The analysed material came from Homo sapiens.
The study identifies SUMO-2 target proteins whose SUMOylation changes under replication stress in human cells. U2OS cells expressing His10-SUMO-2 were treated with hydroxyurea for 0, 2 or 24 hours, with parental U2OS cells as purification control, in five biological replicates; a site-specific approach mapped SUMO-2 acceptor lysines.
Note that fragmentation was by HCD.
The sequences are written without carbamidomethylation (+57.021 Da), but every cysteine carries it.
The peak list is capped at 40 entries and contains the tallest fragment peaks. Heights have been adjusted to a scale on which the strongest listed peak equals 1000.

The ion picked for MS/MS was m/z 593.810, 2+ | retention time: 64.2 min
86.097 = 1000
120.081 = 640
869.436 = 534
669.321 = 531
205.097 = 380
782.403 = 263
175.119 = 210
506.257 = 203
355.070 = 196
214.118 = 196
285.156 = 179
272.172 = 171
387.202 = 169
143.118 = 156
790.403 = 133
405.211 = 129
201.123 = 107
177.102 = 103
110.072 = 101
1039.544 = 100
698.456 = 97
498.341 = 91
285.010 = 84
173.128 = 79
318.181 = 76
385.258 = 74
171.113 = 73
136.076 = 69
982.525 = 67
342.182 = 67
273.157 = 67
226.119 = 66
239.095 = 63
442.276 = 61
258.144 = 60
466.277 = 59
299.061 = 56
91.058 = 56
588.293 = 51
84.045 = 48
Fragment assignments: 175.12 is y1 +R, 506.26 is y4 +TTE, 669.32 is y5 +Y, 869.44 is y7 +SL, 982.53 is y8 +L, 1039.54 is y9 +G, 205.10 is b2 +FG, 318.18 is b3 +L, 405.21 is b4 +S, 782.40 is b7 +LYT, 387.20 is b4-H2O, 177.10 is a2, 143.12 is internal GL-CO, 171.11 is internal GL, 173.13 is internal LS-CO, 201.12 is internal LS, 258.14 is internal GLS, 84.05 is E-H2O immonium, 86.10 is L/I immonium, 120.08 is F immonium, 136.08 is Y immonium
Putative peptide: FGLSLYTTER
P(correct): 99%
Not ruled out: none found
Modified residues: none | Calculated mass: 1185.6030 Da | Intensity explained: 73% | Neutral mass: 1185.605 Da | Stretches of unproven order: T8-E9